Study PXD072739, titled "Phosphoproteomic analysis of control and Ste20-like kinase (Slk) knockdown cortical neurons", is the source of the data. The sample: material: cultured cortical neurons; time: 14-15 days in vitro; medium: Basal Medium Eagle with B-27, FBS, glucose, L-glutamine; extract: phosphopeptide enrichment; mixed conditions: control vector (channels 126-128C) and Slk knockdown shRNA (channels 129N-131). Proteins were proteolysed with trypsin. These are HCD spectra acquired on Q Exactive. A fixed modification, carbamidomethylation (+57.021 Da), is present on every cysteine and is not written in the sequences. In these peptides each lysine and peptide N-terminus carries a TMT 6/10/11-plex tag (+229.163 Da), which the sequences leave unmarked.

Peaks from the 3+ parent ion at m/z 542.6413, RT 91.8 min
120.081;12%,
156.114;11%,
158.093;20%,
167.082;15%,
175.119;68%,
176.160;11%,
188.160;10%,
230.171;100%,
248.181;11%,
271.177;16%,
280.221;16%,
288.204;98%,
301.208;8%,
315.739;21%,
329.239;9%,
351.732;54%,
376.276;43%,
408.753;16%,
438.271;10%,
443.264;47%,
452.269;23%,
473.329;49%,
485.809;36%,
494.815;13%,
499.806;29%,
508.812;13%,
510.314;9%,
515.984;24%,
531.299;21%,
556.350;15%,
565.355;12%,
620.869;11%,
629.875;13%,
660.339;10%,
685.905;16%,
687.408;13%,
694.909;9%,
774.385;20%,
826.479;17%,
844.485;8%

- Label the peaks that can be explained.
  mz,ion
175.119,y1 +R
288.204,y2 +I
351.732,b2++ +KD
408.753,b3++ +N
158.093,y1-NH3
271.177,y2-NH3
826.479,y7-H3PO4
443.264,b4-H3PO4++
499.806,b5-H3PO4++
556.350,b6-H3PO4++
620.869,b7-H3PO4++
230.171,tag ion

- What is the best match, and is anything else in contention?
  KDNS[+79.9663]ILEIR, probability 0.99

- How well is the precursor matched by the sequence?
  The theoretical value, m/z 542.6391, yields a relative error of +4.0 ppm.

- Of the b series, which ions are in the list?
  b2 and b3.